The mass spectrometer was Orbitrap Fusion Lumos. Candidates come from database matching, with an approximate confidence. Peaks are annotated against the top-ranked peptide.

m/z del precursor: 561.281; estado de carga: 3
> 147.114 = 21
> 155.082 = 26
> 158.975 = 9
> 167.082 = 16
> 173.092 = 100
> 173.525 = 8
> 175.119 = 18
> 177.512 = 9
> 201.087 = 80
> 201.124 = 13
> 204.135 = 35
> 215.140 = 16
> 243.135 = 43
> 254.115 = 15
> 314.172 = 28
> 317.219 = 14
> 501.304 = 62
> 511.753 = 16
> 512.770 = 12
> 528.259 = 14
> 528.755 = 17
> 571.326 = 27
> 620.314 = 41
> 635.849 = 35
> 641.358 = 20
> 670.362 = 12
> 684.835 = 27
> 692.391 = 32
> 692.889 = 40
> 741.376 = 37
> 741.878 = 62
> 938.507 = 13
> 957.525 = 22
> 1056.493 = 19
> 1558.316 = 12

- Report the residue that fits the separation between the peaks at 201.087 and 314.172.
  For a gap of 113.085, the match is leucine or isoleucine (L/I), with residue mass 113.084.

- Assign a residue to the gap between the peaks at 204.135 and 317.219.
  The gap comes to 113.084. The residue that fits is leucine or isoleucine (L/I), residue mass 113.084.

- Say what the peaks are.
  147.114 y1 +K
204.135 y2 +G
317.219 y3 +L
501.304 y5 +PS
620.314 y12++
684.835 y13++ +E
741.376 y14++ +L
201.087 b2 +AE
314.172 b3 +L
641.358 y7-H3PO4
957.525 y10-H3PO4
571.326 y12-H3PO4++
635.849 y13-H3PO4++
692.391 y14-H3PO4++
173.092 a2
201.124 internal SL
215.140 internal EL-CO
243.135 internal EL
692.889 y14-H3PO4++ M+1
741.878 y14++ M+1

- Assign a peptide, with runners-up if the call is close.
  AELEALGMKGT[Phospho]PSLGK
ID confidence: 0.98

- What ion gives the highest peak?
  m/z 173.092 is assigned as a2, that is, the first 2 residues (AE), charge 1+, minus CO.

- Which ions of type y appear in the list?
  y1, y2, y3, y5, y12, y13 and y14.

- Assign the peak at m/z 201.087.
  For m/z 201.087, the assignment is b2: the first 2 residues (AE), charge 1+.

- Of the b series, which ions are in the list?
  b2 and b3.